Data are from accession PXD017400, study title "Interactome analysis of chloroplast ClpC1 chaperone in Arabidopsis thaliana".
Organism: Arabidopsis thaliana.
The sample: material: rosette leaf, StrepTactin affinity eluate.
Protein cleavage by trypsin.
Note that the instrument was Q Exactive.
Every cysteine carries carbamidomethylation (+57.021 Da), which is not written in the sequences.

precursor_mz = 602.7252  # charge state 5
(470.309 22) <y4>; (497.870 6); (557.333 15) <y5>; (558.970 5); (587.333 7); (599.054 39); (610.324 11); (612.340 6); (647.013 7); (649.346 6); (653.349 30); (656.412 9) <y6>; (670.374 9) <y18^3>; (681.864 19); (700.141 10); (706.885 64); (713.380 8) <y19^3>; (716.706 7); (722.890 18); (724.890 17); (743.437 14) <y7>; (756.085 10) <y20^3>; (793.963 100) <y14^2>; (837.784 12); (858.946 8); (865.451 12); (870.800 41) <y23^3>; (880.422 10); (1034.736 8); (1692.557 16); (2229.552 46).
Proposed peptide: NATLTNEKEVDAHPIRAMKFSVSPVVR
Assignment confidence: 45%
Also possible: NATLTNEKEVDAHPLRAMKFSVSPVVR (45%)
I/L variants: identical fragment masses.